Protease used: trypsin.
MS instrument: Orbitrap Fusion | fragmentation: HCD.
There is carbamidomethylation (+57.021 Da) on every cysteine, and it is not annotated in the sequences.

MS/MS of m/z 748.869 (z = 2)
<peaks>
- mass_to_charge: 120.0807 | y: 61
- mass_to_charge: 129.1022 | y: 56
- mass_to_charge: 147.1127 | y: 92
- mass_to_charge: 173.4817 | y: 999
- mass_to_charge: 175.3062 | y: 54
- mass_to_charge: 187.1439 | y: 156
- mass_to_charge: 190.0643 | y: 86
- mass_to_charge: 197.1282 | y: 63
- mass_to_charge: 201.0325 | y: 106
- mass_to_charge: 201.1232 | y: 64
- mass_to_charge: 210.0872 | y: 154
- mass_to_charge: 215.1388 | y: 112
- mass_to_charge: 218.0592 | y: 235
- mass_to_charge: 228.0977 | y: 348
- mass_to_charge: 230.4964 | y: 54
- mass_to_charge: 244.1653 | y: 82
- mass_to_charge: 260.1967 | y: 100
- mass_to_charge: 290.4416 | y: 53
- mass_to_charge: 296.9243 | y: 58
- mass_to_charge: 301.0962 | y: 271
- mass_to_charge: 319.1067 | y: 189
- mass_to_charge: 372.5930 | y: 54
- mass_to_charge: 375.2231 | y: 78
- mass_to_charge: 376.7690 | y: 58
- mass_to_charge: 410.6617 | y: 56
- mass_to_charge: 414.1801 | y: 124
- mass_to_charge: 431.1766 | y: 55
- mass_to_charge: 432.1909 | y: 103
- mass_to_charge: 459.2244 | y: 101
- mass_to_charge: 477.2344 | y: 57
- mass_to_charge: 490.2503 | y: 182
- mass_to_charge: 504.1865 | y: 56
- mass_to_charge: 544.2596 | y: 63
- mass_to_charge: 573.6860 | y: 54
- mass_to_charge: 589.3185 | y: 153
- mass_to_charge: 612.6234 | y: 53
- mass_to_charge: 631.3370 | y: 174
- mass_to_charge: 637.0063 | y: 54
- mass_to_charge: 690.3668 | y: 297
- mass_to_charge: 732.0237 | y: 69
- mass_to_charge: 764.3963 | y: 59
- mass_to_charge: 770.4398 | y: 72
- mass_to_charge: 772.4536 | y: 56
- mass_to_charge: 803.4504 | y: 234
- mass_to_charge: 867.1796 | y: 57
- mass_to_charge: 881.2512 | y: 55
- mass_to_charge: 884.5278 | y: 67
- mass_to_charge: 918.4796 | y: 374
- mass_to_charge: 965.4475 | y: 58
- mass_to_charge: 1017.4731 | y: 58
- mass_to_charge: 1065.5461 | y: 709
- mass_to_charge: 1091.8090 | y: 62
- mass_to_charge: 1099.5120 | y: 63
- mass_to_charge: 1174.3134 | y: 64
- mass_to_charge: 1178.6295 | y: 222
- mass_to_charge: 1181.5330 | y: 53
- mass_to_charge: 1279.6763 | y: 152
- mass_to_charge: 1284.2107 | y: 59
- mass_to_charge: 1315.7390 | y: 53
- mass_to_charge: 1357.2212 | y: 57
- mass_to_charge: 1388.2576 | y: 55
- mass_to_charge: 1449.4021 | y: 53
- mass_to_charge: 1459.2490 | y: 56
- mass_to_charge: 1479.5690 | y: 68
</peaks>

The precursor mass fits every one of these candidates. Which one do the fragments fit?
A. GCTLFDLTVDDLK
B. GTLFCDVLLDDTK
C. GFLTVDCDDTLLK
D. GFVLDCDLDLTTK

A fits best.

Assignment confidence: 99%
Peak identities:
  1065.5461 y9+
  918.4796 y8+
  690.3668 y6+
  301.0962 b3-H2O+
  218.0592 b2+
  803.4504 y7+
  1178.6295 y10+
  319.1067 b3+
  490.2503 y4+
  631.3370 y11-H2O++
  187.1439 internal-TL-CO
  589.3185 y5+
  1279.6763 y11+
  414.1801 b4-H2O+
  215.1388 internal-TL
  432.1909 b4+
  260.1967 y2+
  147.1127 y1+
  190.0643 a2+
  375.2231 y3+
  201.1232 internal-TV
  197.1282 internal-TL-H2O
  120.0807 immonium F
  477.2344 internal-TLFD
  129.1022 y1-H2O+
  431.1766 internal-TVDD